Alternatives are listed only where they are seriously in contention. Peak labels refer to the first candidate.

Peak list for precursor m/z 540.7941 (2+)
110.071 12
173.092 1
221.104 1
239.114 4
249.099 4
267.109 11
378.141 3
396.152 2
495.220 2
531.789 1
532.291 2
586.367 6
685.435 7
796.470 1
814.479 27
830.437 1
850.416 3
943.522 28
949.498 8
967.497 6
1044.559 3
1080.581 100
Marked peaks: 586.367 y5; 685.435 y6 +V; 814.479 y7 +E; 943.522 y8 +E; 267.109 b2 +HE; 396.152 b3 +E; 495.220 b4 +V; 850.416 b7 +AQR; 796.470 y7-H2O; 249.099 b2-H2O; 378.141 b3-H2O; 239.114 a2; 531.789 prec-H2O²⁺; 1080.581 prec; 110.071 imm(H)
ID: HEEVAQRVI
Posterior probability: 99%
Mods: none; Molecular formula: C46H77N15O15; Bonds covered: 5 of 8; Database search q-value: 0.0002; Species: Homo sapiens; Observed mass: 1079.574 Da

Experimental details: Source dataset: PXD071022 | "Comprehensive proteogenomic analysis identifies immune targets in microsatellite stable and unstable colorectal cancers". Source species: Homo sapiens. Experimental condition: material: primary tumor tissue (large intestine); clinical group: mucinous adenocarcinoma; extract: HLA class I peptides (W6/32 immunoprecipitation). The peptides went into the measurement without being digested by a protease. The measurements were made on Orbitrap Ascend.